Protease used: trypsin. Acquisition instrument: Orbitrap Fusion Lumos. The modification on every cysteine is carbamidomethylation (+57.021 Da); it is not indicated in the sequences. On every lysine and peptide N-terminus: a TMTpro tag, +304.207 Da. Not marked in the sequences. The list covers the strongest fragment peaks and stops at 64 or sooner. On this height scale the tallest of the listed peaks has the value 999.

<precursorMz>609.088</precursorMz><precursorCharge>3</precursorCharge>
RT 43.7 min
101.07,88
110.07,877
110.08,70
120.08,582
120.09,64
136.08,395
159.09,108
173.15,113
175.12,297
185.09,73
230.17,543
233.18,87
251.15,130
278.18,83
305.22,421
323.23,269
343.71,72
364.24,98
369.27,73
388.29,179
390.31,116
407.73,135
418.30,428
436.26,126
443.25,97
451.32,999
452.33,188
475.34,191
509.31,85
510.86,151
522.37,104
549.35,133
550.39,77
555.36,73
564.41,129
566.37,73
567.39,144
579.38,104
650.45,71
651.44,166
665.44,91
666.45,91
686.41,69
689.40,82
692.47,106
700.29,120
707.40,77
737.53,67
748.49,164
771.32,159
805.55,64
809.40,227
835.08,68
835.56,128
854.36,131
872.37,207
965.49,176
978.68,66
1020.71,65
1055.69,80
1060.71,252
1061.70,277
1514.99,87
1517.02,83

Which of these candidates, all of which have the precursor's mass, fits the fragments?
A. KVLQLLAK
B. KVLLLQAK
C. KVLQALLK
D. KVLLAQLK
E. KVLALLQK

E
A count of matched b and y ions gives 5 for A, 5 for B, 5 for C, 7 for D and 10 for E.

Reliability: near certain, 99%
Identified fragments:
m/z 101.07: imm Q
m/z 305.22: intact tag
m/z 369.27: b1++
m/z 451.32: y1+
m/z 475.34: b3++
m/z 510.86: b4++
m/z 567.39: b5++
m/z 579.38: y2+
m/z 692.47: y3+
m/z 737.53: b1+
m/z 805.55: y4+
m/z 1020.71: b4+
Looks chimeric with: MMQGGVGIPSIK [z=3] - y2+ 564.41, y3+ 651.44, y4+ 748.49, b5+ 809.40, b7+ 965.49